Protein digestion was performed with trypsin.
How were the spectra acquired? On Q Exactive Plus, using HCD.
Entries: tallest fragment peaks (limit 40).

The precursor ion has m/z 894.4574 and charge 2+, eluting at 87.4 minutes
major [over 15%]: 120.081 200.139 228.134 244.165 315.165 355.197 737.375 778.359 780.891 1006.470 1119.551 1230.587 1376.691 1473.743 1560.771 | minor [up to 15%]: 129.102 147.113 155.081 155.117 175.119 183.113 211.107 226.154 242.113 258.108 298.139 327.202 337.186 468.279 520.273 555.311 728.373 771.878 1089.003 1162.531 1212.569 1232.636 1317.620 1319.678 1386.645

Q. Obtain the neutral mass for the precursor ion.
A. 1786.900 Da [(m/z − 1.00728) × 2].

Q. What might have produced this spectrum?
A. NISPGSLLLDEEFEPK
Chance of being right: 0.99
Also possible: -

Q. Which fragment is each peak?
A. {"y1": 147.113, "y2": 244.165, "y4": 520.273, "y6": 778.359, "y8": 1006.470, "y9": 1119.551, "y10": 1232.636, "y11": 1319.678, "y12": 1376.691, "y13": 1473.743, "y13(2+)": 737.375, "y14": 1560.771, "y14(2+)": 780.891, "b2": 228.134, "b3": 315.165, "y1-18": 129.102, "y2-18": 226.154, "y3-18": 355.197, "y13-18(2+)": 728.373, "y14-18(2+)": 771.878, "b2-17": 211.107, "b3-17": 298.139, "a2": 200.139, "internal PG": 155.081, "internal SPG": 242.113, "internal PGSLL": 468.279, "imm. F": 120.081}

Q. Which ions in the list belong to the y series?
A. y1, y2, y4, y6, y8, y9, y10, y11, y12, y13 and y14.

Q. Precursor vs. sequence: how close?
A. The deviation from the calculated m/z of 894.4567 is +0.8 ppm.

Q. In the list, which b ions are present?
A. b2 and b3.